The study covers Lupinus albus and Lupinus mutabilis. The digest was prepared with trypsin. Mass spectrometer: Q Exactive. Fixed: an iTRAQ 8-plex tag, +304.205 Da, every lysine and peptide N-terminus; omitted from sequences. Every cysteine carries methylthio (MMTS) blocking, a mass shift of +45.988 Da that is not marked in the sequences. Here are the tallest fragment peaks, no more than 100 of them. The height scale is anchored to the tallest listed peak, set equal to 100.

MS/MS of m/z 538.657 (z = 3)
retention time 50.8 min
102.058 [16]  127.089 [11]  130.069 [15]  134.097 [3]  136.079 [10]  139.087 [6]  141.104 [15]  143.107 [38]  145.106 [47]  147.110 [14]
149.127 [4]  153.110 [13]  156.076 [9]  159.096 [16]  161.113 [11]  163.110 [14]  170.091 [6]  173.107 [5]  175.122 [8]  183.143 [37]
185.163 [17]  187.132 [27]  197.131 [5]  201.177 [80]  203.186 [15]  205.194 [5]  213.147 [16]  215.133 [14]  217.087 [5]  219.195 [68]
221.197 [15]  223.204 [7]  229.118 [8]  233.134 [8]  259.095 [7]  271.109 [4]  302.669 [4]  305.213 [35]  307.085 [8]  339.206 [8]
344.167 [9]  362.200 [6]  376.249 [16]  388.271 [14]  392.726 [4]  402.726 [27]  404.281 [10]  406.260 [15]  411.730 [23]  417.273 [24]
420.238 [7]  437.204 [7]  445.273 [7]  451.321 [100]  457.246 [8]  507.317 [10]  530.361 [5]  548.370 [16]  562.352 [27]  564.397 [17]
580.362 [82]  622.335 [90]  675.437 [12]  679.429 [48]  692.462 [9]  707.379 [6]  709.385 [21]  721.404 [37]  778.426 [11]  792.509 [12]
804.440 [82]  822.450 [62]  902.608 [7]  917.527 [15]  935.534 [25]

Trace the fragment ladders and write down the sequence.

Precursor at m/z 538.657 and 3+, hence neutral mass 1612.949 Da.

With water plus a proton (19.018) as the starting point, the y ladder from the C-terminus reads:
y1 451.321: +432.303 = K(+304.21)
y2 580.362: +129.041 = E
y3 679.429: +99.067 = V
y4 792.509: +113.080 = L/I
Taking the last y ion from MH+ leaves 821.45 = an unassigned stretch

b ladder, starting at 1.007 for a proton, read from the N-terminus:
b1 406.260: +405.253 = T with the terminal +304.21
b3 622.335: +216.075 = tentatively D + T, or E + S, order unknown
b4 721.404: +99.069 = V
b5 822.450: +101.046 = T
b6 935.534: +113.084 = L/I
Gap from the last b ion to MH+ - H2O: 660.41 = an unassigned stretch

Putting the steps together: T<216.075>VTLVEK. This is not a full sequence. Leu and Ile weigh the same, so both are written L.

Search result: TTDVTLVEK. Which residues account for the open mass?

The gap of 216.075 is TD, calculated 216.075.
Whole peptide: calculated 1612.950 Da, measured 1612.949.

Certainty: 0.99
Fragment assignments: [(451.321, "y_1"), (622.335, "b_3"), (580.362, "y_2"), (804.440, "b_5-H2O"), (822.450, "b_5"), (679.429, "y_3"), (721.404, "b_4"), (305.213, "cleaved tag"), (562.352, "y_2-H2O"), (935.534, "b_6"), (406.260, "b_1"), (917.527, "b_6-H2O"), (792.509, "y_4")]